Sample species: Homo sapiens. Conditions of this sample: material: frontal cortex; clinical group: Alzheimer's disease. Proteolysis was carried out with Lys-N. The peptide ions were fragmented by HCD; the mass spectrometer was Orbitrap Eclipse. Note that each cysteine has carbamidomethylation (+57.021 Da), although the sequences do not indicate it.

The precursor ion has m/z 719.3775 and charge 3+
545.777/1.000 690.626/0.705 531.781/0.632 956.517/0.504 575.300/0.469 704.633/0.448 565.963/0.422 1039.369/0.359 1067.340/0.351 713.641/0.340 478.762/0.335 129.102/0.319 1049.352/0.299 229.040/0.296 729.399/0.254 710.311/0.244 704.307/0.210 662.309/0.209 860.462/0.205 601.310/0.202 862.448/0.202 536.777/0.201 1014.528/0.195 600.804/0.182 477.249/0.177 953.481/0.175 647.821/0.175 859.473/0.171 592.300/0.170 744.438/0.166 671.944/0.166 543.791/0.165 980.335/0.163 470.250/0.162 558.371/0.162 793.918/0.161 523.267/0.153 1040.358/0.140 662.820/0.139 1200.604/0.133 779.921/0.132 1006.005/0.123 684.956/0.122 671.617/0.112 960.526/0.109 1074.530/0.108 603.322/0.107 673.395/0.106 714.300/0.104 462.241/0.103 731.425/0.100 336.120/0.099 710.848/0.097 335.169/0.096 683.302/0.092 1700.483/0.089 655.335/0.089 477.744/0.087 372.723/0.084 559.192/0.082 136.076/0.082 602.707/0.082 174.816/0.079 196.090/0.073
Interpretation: KGTVRPANDFNPDADAKALR, fairly high, 90%
Error: -1.3 ppm | Intensity explained: 21% | Cleavages seen: 8 of 19 | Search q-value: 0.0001 | Source protein: Annexin A6 (ANXA6, P08133) | Order taken from the database: G2-D9, A16-R20
Interpreted peaks: y7²⁺ (372.72) | b9²⁺ (470.25) | y9²⁺ (478.76) | b10²⁺ (543.79) | y5 (558.37) | b11-NH3²⁺ (592.30) | b11²⁺ (600.80) | b11²⁺+i (601.31) | y6 (673.40) | y7 (744.44) | y8 (859.47) | y9 (956.52) | y19-NH3²⁺ (1006.01) | y19²⁺ (1014.53) | b11 (1200.60)